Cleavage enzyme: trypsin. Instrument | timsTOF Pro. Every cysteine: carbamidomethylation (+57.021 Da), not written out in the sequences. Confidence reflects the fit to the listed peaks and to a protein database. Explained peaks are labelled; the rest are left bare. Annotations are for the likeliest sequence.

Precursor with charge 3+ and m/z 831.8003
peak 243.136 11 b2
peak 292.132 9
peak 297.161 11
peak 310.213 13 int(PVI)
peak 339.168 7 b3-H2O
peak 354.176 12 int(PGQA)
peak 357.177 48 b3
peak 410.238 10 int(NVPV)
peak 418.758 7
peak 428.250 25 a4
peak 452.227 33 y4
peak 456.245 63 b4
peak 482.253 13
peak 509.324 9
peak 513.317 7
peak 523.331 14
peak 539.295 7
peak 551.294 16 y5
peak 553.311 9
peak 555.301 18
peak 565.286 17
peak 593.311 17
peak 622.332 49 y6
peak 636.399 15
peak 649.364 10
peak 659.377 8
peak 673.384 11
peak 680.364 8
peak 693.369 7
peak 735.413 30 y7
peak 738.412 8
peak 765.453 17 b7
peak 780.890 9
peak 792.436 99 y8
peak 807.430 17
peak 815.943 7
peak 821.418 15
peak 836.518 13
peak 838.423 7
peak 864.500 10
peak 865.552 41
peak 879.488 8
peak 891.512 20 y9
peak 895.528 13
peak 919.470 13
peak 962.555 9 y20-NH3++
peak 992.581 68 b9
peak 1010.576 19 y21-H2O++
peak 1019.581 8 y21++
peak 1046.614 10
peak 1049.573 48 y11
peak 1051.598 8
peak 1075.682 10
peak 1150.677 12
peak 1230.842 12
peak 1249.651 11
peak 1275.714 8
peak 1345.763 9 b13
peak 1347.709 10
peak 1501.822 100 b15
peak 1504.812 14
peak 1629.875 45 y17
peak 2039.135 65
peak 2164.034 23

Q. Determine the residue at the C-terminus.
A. Residue: arginine (R).

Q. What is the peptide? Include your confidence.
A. LENVPVIVQPGQAVGTVGLAVGYGR
Match confidence: high, 99%